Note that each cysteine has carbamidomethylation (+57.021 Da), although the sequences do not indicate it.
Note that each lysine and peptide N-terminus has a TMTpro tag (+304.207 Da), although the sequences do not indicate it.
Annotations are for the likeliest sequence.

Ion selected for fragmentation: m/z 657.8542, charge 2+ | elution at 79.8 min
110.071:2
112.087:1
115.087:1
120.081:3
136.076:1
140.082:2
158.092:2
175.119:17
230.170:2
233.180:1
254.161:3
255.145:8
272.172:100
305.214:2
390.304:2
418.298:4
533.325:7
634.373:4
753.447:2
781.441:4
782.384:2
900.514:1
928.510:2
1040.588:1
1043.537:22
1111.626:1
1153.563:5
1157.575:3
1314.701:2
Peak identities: 175.119: y1+; 272.172: y2+; 782.384: y6+; 418.298: b1+; 533.325: b2+; 634.373: b3+; 781.441: b4+; 928.510: b5+; 1043.537: b6+; 158.092: y1-NH3+; 254.161: y2-H2O+; 255.145: y2-NH3+; 390.304: a1+; 753.447: a4+; 900.514: a5+; 1314.701: prec+; 112.087: imm. R-NH3; 120.081: imm. F; 305.214: cleaved tag
Best match: LDTFFDPR
Confidence: 99%
Close rivals: n/a
Modifications: only the fixed ones
Molecular formula: C55[13C]7H92N12[15N]2O17
Monoisotopic mass: 1313.6940 Da
Matched intensity: 91%
Bond coverage: 7 of 7
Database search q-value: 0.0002
Protein match: BMP/retinoic acid-inducible neural-specific protein 1 (Brinp1, G3V6Q9)
Protein's organism: Rattus norvegicus
Precursor neutral mass: 1313.694 Da
Residues whose order the peaks leave open: none

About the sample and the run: Source species: Rattus norvegicus. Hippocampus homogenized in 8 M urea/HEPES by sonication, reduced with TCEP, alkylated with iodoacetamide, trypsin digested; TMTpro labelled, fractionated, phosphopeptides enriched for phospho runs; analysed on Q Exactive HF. Experimental condition: material: hippocampus; time: aged (70 weeks old at start); tmt mix: ethanol gavage and water gavage rats; fraction: 8. Digested with trypsin. Run on Q Exactive HF.